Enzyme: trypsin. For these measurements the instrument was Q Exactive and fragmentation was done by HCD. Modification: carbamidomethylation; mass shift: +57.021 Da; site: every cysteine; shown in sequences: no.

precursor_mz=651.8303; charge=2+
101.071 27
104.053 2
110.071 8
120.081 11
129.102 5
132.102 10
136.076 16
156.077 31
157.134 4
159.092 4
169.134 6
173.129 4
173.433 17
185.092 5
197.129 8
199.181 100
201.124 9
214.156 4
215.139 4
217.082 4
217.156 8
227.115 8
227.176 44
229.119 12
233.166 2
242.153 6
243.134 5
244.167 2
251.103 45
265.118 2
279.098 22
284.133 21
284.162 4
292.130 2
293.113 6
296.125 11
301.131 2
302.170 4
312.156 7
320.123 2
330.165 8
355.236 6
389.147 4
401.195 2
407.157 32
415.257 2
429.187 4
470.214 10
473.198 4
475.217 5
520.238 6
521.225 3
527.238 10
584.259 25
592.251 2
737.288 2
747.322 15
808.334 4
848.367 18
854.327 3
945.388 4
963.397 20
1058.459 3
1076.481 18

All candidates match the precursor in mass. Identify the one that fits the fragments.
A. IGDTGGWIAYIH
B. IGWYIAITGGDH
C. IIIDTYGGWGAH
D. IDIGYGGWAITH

Answer: C

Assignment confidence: 0.99
Peak identities: 110.071 H immonium | 136.076 Y immonium | 156.077 y_1 | 159.092 W immonium | 199.181 a_2 | 201.124 int. ID-CO | 217.082 int. DT | 227.115 y_2 | 227.176 b_2 | 229.119 int. ID | 265.118 int. TY | 284.133 y_3 | 301.131 int. GGW | 312.156 int. IDT-H2O | 330.165 int. IDT | 470.214 y_4 | 473.198 y_9-H2O 2+ | 527.238 y_5 | 584.259 y_6 | 747.322 y_7 | 848.367 y_8 | 945.388 y_9-H2O | 963.397 y_9 | 1076.481 y_10